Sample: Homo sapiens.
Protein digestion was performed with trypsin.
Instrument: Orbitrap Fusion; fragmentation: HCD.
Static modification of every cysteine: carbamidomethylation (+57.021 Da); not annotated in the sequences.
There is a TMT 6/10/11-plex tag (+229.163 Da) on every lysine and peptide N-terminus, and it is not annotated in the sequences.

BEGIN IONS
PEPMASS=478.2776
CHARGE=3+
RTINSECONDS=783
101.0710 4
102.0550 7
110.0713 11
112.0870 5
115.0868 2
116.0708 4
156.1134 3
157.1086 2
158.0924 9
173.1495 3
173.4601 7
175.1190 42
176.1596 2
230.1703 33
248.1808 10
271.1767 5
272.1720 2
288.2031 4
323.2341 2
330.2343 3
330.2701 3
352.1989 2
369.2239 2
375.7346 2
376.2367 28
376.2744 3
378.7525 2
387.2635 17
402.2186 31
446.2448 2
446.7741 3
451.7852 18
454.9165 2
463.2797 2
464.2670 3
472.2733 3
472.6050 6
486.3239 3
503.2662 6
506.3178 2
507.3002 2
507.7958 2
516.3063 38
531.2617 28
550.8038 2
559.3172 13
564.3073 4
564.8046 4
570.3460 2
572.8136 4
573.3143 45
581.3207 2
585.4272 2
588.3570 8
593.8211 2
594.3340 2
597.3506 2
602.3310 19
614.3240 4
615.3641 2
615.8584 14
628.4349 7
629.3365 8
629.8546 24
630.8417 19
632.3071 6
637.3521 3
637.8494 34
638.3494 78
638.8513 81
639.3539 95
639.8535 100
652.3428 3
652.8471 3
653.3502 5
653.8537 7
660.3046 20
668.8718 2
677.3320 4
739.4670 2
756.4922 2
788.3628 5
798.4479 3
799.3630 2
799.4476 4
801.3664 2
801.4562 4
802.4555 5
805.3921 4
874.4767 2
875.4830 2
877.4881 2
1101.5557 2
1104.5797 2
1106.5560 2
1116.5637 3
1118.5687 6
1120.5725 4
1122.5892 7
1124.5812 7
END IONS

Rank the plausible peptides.
GDEEQKLR (99%)

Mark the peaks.
* 175.1190 = y1
* 288.2031 = y2
* 323.2341 = y3++
* 387.2635 = y4++
* 451.7852 = y5++
* 516.3063 = y6++
* 402.2186 = b2
* 531.2617 = b3
* 660.3046 = b4
* 788.3628 = b5
* 573.3143 = b6++
* 629.8546 = b7++
* 157.1086 = y1-H2O
* 158.0924 = y1-NH3
* 271.1767 = y2-NH3
* 628.4349 = y3-NH3
* 756.4922 = y4-NH3
* 378.7525 = y4-NH3++
* 507.3002 = y6-H2O++
* 507.7958 = y6-NH3++
* 564.3073 = b6-H2O++
* 564.8046 = b6-NH3++
* 503.2662 = a3
* 632.3071 = a4
* 472.2733 = precursor-H2O+++
* 472.6050 = precursor-NH3+++
* 615.3641 = internal EQK
* 101.0710 = imm(Q)
* 102.0550 = imm(E)
* 112.0870 = imm(R-NH3)
* 230.1703 = tag ion

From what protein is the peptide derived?
Calcineurin subunit B type 2 (PPP3R2, Q96LZ3), residues 86 to 93.

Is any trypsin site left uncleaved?
Cleavage did not occur after K6; the total is 1.

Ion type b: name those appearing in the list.
b2, b3, b4, b5, b6 and b7.